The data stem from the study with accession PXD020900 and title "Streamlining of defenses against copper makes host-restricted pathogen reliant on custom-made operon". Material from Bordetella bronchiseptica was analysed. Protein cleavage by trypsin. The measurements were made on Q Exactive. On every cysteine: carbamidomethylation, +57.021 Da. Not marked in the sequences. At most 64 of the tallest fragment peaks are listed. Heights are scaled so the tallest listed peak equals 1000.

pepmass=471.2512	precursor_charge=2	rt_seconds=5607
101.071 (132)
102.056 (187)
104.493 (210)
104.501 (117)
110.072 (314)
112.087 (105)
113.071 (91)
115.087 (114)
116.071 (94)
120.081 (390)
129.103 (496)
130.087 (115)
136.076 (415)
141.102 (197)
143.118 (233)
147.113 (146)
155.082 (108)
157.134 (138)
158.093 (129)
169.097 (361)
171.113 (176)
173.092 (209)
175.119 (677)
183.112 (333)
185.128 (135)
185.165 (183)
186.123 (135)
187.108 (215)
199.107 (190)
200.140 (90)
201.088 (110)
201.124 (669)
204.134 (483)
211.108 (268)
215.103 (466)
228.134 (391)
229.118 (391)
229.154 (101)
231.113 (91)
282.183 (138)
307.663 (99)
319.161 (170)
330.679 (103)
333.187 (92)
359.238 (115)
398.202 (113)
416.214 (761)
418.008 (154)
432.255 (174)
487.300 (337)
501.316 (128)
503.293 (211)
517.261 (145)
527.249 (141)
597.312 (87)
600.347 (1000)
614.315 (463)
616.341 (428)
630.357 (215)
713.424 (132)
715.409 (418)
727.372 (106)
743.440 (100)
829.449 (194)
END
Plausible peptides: {"VDIPTPDGK": 0.99}
Modified residues: none; Chemical formula: C41H68N10O15; Calculated monoisotopic mass: 940.4866 Da; Mass error: +1.4 ppm; Share of listed intensity explained: 25%; Cleavages seen: 7 of 8; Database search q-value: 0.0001; Protein: Dienelactone hydrolase family protein (L490_1094, A0ABR4RBT2); Measured neutral mass: 940.488 Da; Order taken from the database: V1-D2
Fragment matches:
147.11	y1
204.13	y2
319.16	y3
416.21	y4
517.26	y5
614.32	y6
307.66	y6++
215.10	b2
129.10	y1-H2O
130.09	y1-NH3
186.12	y2-H2O
398.20	y4-H2O
187.11	a2
Likely also present: EVIPAVSAR/2 at m/z 471.28, with y1 175.12, b2 229.12, y3 333.19, y4 432.26, y5 503.29, y6 600.35